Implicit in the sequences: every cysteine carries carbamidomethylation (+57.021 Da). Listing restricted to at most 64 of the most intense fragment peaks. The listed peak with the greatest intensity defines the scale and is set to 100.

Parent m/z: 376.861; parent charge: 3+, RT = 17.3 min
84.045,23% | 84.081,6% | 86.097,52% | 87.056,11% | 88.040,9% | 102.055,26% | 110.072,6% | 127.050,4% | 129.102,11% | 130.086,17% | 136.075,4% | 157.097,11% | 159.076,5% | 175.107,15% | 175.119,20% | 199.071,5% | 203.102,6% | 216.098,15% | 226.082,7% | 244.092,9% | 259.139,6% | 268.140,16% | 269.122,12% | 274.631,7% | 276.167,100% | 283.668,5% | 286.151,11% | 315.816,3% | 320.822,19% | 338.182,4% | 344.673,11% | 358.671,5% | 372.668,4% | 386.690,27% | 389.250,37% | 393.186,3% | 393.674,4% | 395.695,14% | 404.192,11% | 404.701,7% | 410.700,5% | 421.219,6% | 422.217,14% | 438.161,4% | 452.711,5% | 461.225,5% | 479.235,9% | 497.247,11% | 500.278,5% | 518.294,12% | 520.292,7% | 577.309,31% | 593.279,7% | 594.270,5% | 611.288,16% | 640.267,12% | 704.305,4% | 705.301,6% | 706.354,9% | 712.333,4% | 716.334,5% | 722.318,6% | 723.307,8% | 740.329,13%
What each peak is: y2 at 276.167 | L/I immonium at 86.097 | y3 at 389.250 | a1 at 102.055 | E-18 immonium at 84.045 | y1 at 175.119 | b2-18 at 268.140 | b6 at 611.288 | int. NE-28 at 216.098 | y8^2+ at 422.217 | b7 at 740.329 | y4 at 518.294 | b2-17 at 269.122 | b2 at 286.151 | b5 at 497.247 | N immonium at 87.056 | int. NE at 244.092 | b5-18 at 479.235 | b7-17 at 723.307 | b6-18 at 593.279 | int. NE-18 at 226.082 | b7-18 at 722.318 | y2-17 at 259.139 | a7 at 712.333
Rank 1: ERPGGNEITR, 99%
Modified residues: none; Theoretical neutral mass: 1127.5683 Da; Intensity explained: 57%; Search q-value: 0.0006; Source protein: Fibrinogen alpha chain (FGA, P02671); Termini: one end was not made by the enzyme; Stretches of unproven order: E1-R2, P3-G5

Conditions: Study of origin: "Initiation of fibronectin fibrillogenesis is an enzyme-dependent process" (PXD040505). Species sampled: Homo sapiens. Enzyme: trypsin. Peptide fragmentation: HCD.